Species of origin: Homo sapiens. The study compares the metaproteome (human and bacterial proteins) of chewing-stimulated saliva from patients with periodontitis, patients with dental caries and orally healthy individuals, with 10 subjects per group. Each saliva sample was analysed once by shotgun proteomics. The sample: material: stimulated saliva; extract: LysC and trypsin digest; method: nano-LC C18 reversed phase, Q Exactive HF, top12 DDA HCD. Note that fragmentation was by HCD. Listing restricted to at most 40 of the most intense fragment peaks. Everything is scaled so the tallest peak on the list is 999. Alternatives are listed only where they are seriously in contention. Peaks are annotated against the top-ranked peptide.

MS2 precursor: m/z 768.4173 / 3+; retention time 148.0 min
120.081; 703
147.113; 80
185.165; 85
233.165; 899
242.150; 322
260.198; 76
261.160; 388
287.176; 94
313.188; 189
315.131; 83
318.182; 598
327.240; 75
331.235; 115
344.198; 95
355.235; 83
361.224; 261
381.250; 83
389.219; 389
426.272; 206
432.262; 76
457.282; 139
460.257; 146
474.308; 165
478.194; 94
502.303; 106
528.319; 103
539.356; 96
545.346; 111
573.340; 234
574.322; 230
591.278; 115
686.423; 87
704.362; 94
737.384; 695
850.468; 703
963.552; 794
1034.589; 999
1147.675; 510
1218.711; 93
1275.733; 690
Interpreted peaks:
147.113 → y1
260.198 → y2
331.235 → y3
574.322 → y5
737.384 → y6
850.468 → y7
963.552 → y8
1034.589 → y9
1147.675 → y10
1218.711 → y11
1275.733 → y12
233.165 → int(FL-CO)
242.150 → int(LGA)
261.160 → int(FL)
313.188 → int(GALA)
315.131 → int(NEA)
318.182 → int(FLG)
355.235 → int(LGAL)
389.219 → int(FLGA)
478.194 → int(YNEA)
120.081 → imm. F
Peptide candidates:
  FQEYVTFLGALALIYNEALK (prob. 0.99)
Chemical formula: C111H167N23O30
Calculated mass: 2302.2249 Da
Matched intensity: 79%
Source protein: Protein S100-A6 (S100A6, P06703)
Location: 70-89
Observed mass: 2302.230 Da
Residues the ladder does not order: F1-L8, N16-E17